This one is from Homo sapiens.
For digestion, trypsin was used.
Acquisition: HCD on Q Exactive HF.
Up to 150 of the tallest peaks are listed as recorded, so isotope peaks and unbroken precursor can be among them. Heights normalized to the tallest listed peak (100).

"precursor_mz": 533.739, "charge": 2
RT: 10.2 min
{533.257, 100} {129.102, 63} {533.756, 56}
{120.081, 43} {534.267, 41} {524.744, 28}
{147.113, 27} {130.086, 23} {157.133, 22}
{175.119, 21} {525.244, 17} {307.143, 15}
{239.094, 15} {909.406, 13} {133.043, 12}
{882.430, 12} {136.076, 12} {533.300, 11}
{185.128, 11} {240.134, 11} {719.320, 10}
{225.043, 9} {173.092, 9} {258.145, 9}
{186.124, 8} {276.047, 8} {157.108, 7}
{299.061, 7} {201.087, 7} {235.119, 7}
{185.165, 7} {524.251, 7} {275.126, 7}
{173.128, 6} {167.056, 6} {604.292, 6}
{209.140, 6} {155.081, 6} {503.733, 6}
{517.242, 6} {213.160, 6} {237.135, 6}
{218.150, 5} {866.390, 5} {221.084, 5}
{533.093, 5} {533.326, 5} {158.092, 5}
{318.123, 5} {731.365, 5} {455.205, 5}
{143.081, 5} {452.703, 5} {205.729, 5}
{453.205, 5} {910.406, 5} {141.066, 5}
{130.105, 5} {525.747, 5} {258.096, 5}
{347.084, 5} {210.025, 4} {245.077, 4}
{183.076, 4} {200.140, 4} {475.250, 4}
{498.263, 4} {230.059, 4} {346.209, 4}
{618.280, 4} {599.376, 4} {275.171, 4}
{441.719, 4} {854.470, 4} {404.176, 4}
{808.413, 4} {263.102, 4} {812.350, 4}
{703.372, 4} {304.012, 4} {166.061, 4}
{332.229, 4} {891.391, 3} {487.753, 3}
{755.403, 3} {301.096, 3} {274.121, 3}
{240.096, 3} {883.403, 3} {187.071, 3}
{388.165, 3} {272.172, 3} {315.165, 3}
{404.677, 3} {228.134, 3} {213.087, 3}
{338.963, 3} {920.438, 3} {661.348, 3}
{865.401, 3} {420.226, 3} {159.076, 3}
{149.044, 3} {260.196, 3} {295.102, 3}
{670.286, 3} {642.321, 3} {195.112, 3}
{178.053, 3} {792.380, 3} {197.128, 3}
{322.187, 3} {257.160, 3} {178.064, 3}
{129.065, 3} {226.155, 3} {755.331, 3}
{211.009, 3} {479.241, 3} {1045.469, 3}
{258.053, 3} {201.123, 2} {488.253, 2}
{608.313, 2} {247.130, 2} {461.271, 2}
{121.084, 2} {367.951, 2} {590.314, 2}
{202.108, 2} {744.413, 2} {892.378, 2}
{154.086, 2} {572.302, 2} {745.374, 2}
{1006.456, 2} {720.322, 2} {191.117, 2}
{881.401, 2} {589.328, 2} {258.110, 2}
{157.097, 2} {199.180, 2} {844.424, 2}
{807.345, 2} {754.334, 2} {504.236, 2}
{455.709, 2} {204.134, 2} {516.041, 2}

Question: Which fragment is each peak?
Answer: 147.113 [y1+ +K], 275.171 [y2+ +Q], 346.209 [y3+ +A], 475.250 [y4+ +E], 604.292 [y5+ +E], 719.320 [y6+ +D], 866.390 [y7+ +F], 201.087 [b2+ +EA], 129.102 [y1-H2O+], 130.086 [y1-NH3+], 257.160 [y2-H2O+], 258.145 [y2-NH3+], 183.076 [b2-H2O+], 173.092 [a2+], 120.081 [immonium F], 121.084 [immonium F iso1], 130.105 [y1-H2O+ iso1], 720.322 [y6+ iso1]

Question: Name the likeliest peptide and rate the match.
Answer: EAFDEEAQK (secure)

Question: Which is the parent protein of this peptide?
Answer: NACHT, LRR and PYD domains-containing protein 14 (NLRP14, Q86W24), residues 1053 to 1061.